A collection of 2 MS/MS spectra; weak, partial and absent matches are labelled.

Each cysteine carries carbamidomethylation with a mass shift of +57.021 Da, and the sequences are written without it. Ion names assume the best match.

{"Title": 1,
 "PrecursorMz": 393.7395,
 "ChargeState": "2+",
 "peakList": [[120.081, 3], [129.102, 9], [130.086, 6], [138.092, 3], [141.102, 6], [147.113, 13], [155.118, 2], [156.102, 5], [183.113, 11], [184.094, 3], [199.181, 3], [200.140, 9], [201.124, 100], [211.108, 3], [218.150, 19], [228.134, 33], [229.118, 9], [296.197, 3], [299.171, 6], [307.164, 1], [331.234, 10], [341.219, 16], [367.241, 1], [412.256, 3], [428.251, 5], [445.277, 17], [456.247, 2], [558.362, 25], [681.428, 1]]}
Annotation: {"y(1) +K": 147.113, "y(2) +A": 218.150, "y(3) +L": 331.234, "y(4) +N": 445.277, "y(5) +I": 558.362, "b(2) +DL": 229.118, "b(4) +IN": 456.247, "y(1)-H2O": 129.102, "y(1)-NH3": 130.086, "y(2)-H2O": 200.140, "y(4)-NH3": 428.251, "b(2)-H2O": 211.108, "a(2)": 201.124, "int(IN)": 228.134, "int(NLA)": 299.171, "int(LIN)": 341.219, "int(INLA)": 412.256}
Call: DLINLAK (high, 95%)

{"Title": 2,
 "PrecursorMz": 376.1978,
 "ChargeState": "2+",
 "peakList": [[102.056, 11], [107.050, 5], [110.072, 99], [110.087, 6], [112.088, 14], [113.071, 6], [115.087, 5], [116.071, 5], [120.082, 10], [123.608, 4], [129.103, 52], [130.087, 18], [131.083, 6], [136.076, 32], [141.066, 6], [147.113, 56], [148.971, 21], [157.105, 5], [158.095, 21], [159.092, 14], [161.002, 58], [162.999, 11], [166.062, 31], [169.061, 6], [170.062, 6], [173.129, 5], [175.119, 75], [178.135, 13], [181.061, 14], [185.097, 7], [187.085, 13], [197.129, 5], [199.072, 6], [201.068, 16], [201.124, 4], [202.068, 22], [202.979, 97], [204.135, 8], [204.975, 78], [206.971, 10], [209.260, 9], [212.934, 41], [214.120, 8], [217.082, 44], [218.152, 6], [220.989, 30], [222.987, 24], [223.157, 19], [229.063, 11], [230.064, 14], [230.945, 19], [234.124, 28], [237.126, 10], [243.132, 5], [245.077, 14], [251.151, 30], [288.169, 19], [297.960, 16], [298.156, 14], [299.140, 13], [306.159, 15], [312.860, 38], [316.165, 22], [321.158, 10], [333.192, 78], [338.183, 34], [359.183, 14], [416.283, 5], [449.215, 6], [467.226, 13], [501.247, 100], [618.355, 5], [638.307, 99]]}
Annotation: nothing assigned
Call: unknown

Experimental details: The sample is from Rattus norvegicus. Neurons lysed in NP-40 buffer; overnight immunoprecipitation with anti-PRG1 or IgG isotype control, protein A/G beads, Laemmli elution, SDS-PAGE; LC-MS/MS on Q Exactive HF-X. The digest was prepared with trypsin. The peptides were measured on Q Exactive HF-X. Processing: isotope clusters collapsed and converted to charge 1; other peaks left as measured.